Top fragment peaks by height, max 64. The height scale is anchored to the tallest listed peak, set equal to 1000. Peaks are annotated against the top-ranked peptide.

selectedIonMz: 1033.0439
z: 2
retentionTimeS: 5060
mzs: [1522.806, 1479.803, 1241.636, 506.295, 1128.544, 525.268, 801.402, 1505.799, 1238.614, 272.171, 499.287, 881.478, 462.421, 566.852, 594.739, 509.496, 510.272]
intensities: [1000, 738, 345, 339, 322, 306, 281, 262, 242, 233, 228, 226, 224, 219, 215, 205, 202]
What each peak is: {"272.17": "y2", "499.29": "y5", "881.48": "y8", "1128.54": "y10", "1241.64": "y11", "1522.81": "y14", "1505.80": "y14-17", "525.27": "b6-18"}
Top candidate: TPSVSAPLALSC[Carbamidomethyl]PR[Deamidated]QGGLPR (fairly high, 90%)
Modified residues: carbamidomethylation on C12 and citrullination on R14; Mass error: -2.6 ppm; Intensity explained: 52%; Backbone bonds with an ion: 6 of 19; Source protein: LIM domain-containing protein 1 (LIMD1, Q9UGP4); Position in protein: 294-313; Neutral mass: 2064.073 Da; Residues the ladder does not order: T1-A6, P7-A9, S11-C12, P13-Q15, G16-L18, P19-R20

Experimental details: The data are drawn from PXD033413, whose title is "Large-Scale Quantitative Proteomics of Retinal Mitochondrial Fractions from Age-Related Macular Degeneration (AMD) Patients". The sample was sourced from Homo sapiens. Experimental condition: material: retinal pigment epithelium, organelle-enriched fraction; clinical group: no AMD (Minnesota Grading System stage 1). Protease: trypsin. Tandem mass spectra were obtained on Orbitrap Fusion Lumos.